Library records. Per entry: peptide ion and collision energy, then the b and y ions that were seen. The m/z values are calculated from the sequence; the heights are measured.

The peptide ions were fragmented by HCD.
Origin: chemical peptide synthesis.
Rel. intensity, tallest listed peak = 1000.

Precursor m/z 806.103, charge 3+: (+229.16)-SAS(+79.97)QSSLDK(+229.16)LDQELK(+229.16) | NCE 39
<pre>
* 317.202 Th, 390 (b1)
* 376.276 Th, 1000 (y1)
* 388.239 Th, 240 (b2)
* 489.360 Th, 420 (y2)
* 618.402 Th, 150 (y3)
* 666.419 Th, 420 (y7^2)
* 723.932 Th, 50 (y8^2)
* 746.461 Th, 410 (y4)
* 780.474 Th, 40 (y9^2)
* 823.990 Th, 60 (y10^2)
* 835.924 Th, 20 (b11^2)
* 861.488 Th, 150 (y5)
* 867.506 Th, 30 (y11^2)
* 931.535 Th, 30 (y12^2)
* 974.572 Th, 100 (y6)
</pre>

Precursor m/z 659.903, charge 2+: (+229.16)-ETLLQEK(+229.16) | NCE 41
<pre>
* 359.213 Th, 720 (b1)
* 376.276 Th, 690 (y1)
* 460.260 Th, 790 (b2)
* 505.318 Th, 490 (y2)
* 573.345 Th, 1000 (b3)
* 633.377 Th, 550 (y3)
* 686.429 Th, 730 (b4)
* 746.461 Th, 480 (y4)
* 814.487 Th, 430 (b5)
* 859.545 Th, 230 (y5)
* 943.530 Th, 280 (b6)
* 960.593 Th, 350 (y6)
</pre>

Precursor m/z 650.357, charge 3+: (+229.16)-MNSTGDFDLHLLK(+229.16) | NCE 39
<pre>
* 361.211 Th, 85 (b1)
* 370.255 Th, 293 (y4^2)
* 376.276 Th, 634 (y1)
* 426.797 Th, 49 (y5^2)
* 475.254 Th, 85 (b2)
* 489.360 Th, 1000 (y2)
* 557.845 Th, 24 (y7^2)
* 562.286 Th, 73 (b3)
* 602.444 Th, 792 (y3)
* 663.333 Th, 73 (b4)
* 674.314 Th, 98 (b10^2)
* 720.355 Th, 49 (b5)
* 730.856 Th, 24 (b11^2)
* 739.503 Th, 146 (y4)
* 835.382 Th, 305 (b6)
* 852.587 Th, 24 (y5)
* 982.450 Th, 37 (b7)
* 1097.477 Th, 488 (b8)
* 1210.561 Th, 159 (b9)
</pre>

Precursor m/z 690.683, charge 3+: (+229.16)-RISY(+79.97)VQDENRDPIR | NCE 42
<pre>
* 175.119 Th, 430 (y1)
* 193.639 Th, 20 (b1^2)
* 288.203 Th, 20 (y2)
* 293.697 Th, 30 (b3^2)
* 385.256 Th, 1000 (y3)
* 385.717 Th, 80 (y6^2)
* 386.271 Th, 210 (b1)
* 415.212 Th, 50 (b4^2)
* 450.238 Th, 90 (y7^2)
* 464.746 Th, 20 (b5^2)
* 499.355 Th, 10 (b2)
* 500.283 Th, 30 (y4)
* 507.752 Th, 20 (y8^2)
* 528.776 Th, 30 (b6^2)
* 586.289 Th, 80 (b7^2)
* 586.387 Th, 10 (b3)
* 650.810 Th, 20 (b8^2)
* 707.832 Th, 10 (b9^2)
* 785.882 Th, 60 (b10^2)
* 842.888 Th, 10 (y13^2)
* 843.396 Th, 80 (b11^2)
* 899.469 Th, 10 (y7)
* 928.485 Th, 10 (b5)
* 1056.544 Th, 10 (b6)
* 1171.571 Th, 40 (b7)
</pre>

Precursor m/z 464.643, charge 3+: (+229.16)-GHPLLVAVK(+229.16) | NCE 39
<pre>
* 212.629 Th, 60 (b2^2)
* 261.155 Th, 320 (b3^2)
* 287.192 Th, 70 (b1)
* 317.697 Th, 570 (b4^2)
* 374.239 Th, 240 (b5^2)
* 376.276 Th, 470 (y1)
* 423.774 Th, 20 (b6^2)
* 424.251 Th, 1000 (b2)
* 475.344 Th, 340 (y2)
* 521.303 Th, 60 (b3)
* 546.381 Th, 610 (y3)
* 634.387 Th, 170 (b4)
* 645.450 Th, 270 (y4)
* 747.471 Th, 70 (b5)
* 758.534 Th, 80 (y5)
* 846.540 Th, 10 (b6)
* 871.618 Th, 30 (y6)
</pre>

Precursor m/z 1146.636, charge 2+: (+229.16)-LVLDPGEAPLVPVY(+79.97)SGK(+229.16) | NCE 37
<pre>
* 343.254 Th, 360 (b1)
* 376.276 Th, 80 (y1)
* 433.297 Th, 90 (y2)
* 442.323 Th, 380 (b2)
* 520.329 Th, 110 (y3)
* 555.407 Th, 180 (b3)
* 670.434 Th, 1000 (b4)
* 763.359 Th, 80 (y4)
* 767.486 Th, 10 (b5)
* 824.508 Th, 30 (b6)
* 862.427 Th, 10 (y5)
* 953.551 Th, 110 (b7)
* 959.480 Th, 560 (y6)
* 1024.588 Th, 100 (b8)
* 1058.548 Th, 60 (y7)
* 1121.640 Th, 10 (b9)
* 1171.633 Th, 20 (y8)
* 1234.724 Th, 40 (b10)
* 1268.685 Th, 80 (y9)
* 1333.793 Th, 50 (b11)
* 1339.722 Th, 20 (y10)
* 1622.839 Th, 40 (y13)
</pre>

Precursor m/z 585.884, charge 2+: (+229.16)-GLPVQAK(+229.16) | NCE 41
<pre>
* 287.192 Th, 1000 (b1)
* 376.276 Th, 460 (y1)
* 400.276 Th, 800 (b2)
* 447.313 Th, 340 (y2)
* 497.328 Th, 50 (b3)
* 575.371 Th, 440 (y3)
* 596.397 Th, 200 (b4)
* 674.440 Th, 110 (y4)
* 724.456 Th, 210 (b5)
* 771.493 Th, 950 (y5)
* 795.493 Th, 100 (b6)
* 884.577 Th, 50 (y6)
</pre>

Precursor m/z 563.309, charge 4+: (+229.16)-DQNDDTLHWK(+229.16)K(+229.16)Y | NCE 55
<pre>
* 182.081 Th, 10 (y1)
* 345.197 Th, 1000 (b1)
* 448.802 Th, 60 (y3^2)
* 473.256 Th, 390 (b2)
* 539.339 Th, 170 (y2)
* 541.842 Th, 70 (y4^2)
* 587.299 Th, 150 (b3)
* 702.326 Th, 190 (b4)
* 817.353 Th, 280 (b5)
* 918.400 Th, 30 (b6)
</pre>

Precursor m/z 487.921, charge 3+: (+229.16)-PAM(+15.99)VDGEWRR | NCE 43
<pre>
* 166.114 Th, 20 (y2^2)
* 175.119 Th, 480 (y1)
* 259.153 Th, 420 (y3^2)
* 323.675 Th, 20 (y4^2)
* 327.223 Th, 10 (b1)
* 331.220 Th, 20 (y2)
* 352.185 Th, 1000 (y5^2)
* 398.260 Th, 510 (b2)
* 409.699 Th, 40 (y6^2)
* 459.233 Th, 40 (y7^2)
* 517.299 Th, 40 (y3)
* 545.295 Th, 70 (b3)
* 703.363 Th, 60 (y5)
* 818.390 Th, 10 (y6)
</pre>

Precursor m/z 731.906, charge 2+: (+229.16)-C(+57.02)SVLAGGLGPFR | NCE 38
<pre>
* 175.119 Th, 778 (y1)
* 390.201 Th, 1000 (b1)
* 419.240 Th, 111 (y3)
* 476.262 Th, 222 (y4)
* 477.233 Th, 778 (b2)
* 576.301 Th, 889 (b3)
* 646.367 Th, 111 (y6)
* 689.385 Th, 778 (b4)
* 703.389 Th, 444 (y7)
* 760.422 Th, 556 (b5)
* 774.426 Th, 556 (y8)
* 817.444 Th, 333 (b6)
* 874.465 Th, 778 (b7)
* 887.510 Th, 556 (y9)
* 986.578 Th, 222 (y10)
* 987.549 Th, 444 (b8)
* 1044.571 Th, 444 (b9)
* 1073.610 Th, 667 (y11)
* 1288.692 Th, 111 (b11)
</pre>

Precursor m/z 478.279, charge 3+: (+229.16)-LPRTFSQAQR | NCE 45
<pre>
* 175.119 Th, 1000 (y1)
* 298.708 Th, 90 (b3^2)
* 303.178 Th, 80 (y2)
* 343.254 Th, 920 (b1)
* 349.232 Th, 30 (b4^2)
* 374.215 Th, 160 (y3)
* 422.766 Th, 60 (b5^2)
* 440.307 Th, 20 (b2)
* 466.282 Th, 80 (b6^2)
* 502.273 Th, 160 (y4)
* 530.311 Th, 110 (b7^2)
* 545.791 Th, 100 (y9^2)
* 589.305 Th, 410 (y5)
* 736.374 Th, 190 (y6)
* 837.421 Th, 240 (y7)
* 931.556 Th, 30 (b6)
* 1059.615 Th, 40 (b7)
</pre>

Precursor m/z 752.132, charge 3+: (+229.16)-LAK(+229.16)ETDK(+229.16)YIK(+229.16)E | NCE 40
<pre>
* 148.060 Th, 40 (y1)
* 343.254 Th, 570 (b1)
* 414.291 Th, 350 (b2)
* 450.800 Th, 90 (b4^2)
* 505.318 Th, 650 (y2)
* 558.837 Th, 370 (b6^2)
* 569.865 Th, 1000 (y5^2)
* 618.402 Th, 310 (y3)
* 627.379 Th, 80 (y6^2)
* 677.903 Th, 170 (y7^2)
* 737.466 Th, 330 (b7^2)
* 771.549 Th, 180 (b3)
* 781.466 Th, 250 (y4)
* 818.997 Th, 280 (b8^2)
* 875.540 Th, 140 (b9^2)
* 900.592 Th, 130 (b4)
* 921.053 Th, 50 (y9^2)
* 956.572 Th, 170 (y10^2)
* 1001.640 Th, 60 (b5)
* 1116.667 Th, 670 (b6)
* 1138.724 Th, 270 (y5)
</pre>